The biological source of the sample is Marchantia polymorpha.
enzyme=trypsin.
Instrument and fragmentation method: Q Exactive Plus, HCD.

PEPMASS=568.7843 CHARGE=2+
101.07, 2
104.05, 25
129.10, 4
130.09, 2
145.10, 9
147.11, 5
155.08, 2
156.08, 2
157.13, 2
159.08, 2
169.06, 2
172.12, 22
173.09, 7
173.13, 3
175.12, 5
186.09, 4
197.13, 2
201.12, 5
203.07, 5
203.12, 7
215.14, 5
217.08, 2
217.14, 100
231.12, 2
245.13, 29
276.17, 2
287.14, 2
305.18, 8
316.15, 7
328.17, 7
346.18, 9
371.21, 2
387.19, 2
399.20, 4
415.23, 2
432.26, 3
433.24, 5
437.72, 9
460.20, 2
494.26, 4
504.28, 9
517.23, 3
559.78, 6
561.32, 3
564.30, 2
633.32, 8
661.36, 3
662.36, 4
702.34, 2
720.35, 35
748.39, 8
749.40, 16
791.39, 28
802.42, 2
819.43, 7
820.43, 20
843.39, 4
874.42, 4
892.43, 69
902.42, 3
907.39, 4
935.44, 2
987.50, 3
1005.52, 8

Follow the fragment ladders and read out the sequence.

A neutral mass of 1135.554 Da follows from the precursor at m/z 568.7843 with charge 2+.

y ions in order from the C-terminus, measured from water plus a proton (19.018):
y1 147.11: +128.09 = K
y3 305.18: +158.07 = tentatively A + S, or G + T, order unknown
y4 433.24: +128.06 = Q
y5 504.28: +71.04 = A
y6 633.32: +129.04 = E
y7 720.35: +87.03 = S
y8 791.39: +71.04 = A
y9 892.43: +101.04 = T
y10 1005.52: +113.09 = L/I
Going from the last y ion to the whole peptide (MH+): 131.04 = M

Start at 1.007 (a proton) and follow the b series from the N-terminus:
b2 245.13: +244.12 = tentatively F + P, or L/I + M, order unknown
b3 346.18: +101.05 = T

These steps get as far as MLTASEAQ(158.07 Da)K, leaving the gaps open. L is written for L/I.

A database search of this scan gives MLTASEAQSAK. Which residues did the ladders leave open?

SA weighs 158.069, for the gap of 158.07.
The whole peptide comes to 1135.554 Da, against 1135.554 measured.

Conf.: high
Labelled peaks: 101.07 Imm-Q | 104.05 Imm-M | 129.10 y1-H2O | 130.09 y1-NH3 | 145.10 internal TA-CO | 147.11 y1 | 155.08 internal TA-H2O | 159.08 internal AS | 173.09 internal TA | 197.13 internal LT-H2O | 201.12 y2-NH3 | 215.14 internal LT | 217.08 internal SE | 217.14 a2 | 245.13 b2 | 287.14 internal AQS | 305.18 y3 | 328.17 b3-H2O | 346.18 b3 | 387.19 y8-H2O^2 | 399.20 b4-H2O | 415.23 y4-H2O | 433.24 y4 | 437.72 y9-H2O^2 | 494.26 y10-H2O^2 | 504.28 y5 | 559.78 precursor-H2O^2 | 633.32 y6 | 702.34 y7-H2O | 720.35 y7 | 791.39 y8 | 874.42 y9-H2O | 892.43 y9 | 987.50 y10-H2O | 1005.52 y10